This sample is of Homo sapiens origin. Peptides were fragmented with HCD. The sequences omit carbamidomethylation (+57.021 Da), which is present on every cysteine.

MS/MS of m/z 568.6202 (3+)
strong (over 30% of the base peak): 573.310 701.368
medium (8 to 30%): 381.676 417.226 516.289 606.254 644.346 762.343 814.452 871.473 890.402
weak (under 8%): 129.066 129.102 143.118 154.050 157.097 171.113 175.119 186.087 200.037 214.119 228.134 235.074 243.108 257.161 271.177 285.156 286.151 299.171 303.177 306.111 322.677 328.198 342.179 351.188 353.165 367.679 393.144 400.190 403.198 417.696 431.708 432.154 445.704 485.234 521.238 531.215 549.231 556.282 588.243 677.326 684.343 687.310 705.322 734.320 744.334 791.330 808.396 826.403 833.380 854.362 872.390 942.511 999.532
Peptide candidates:
* SM[+15.9949]ASGVGVGAGLGAGVNQR (almost certain)
Chemical formula: C68H118N24O25S | Precursor mass error: -1.9 ppm | Explained intensity: 84% | From protein: Transcription factor SOX-2 (SOX2, P48431) | Observed mass: 1702.839 Da | Order not shown by the fragments: S1-M2, G5-V6, V16-N17
Assignments: 129.066 int GA, 129.102 int GV-CO, 143.118 int GL-CO, 157.097 int GV, 171.113 int GL, 175.119 y1, 186.087 int GAG, 214.119 int VN, 228.134 int VGA, 235.074 b2, 243.108 int NQ, 285.156 int GVGA, 286.151 y2-NH3, 299.171 int GAGL, 303.177 y2, 306.111 b3, 322.677 y6++, 342.179 int VNQ, 351.188 y7++, 393.144 b4, 400.190 y3-NH3, 432.154 b5-H2O, 485.234 b6-CH4SO, 516.289 y4, 521.238 a6, 549.231 b6, 556.282 y5-NH3, 573.310 y5, 588.243 b7-H2O, 606.254 b7, 644.346 y6, 677.326 a8, 684.343 y7-NH3, 687.310 b8-H2O, 701.368 y7, 705.322 b8, 744.334 b9-H2O, 762.343 b9, 814.452 y8, 826.403 b11-CH4SO, 833.380 b10, 871.473 y9, 872.390 b11-H2O, 890.402 b11, 942.511 y10, 999.532 y11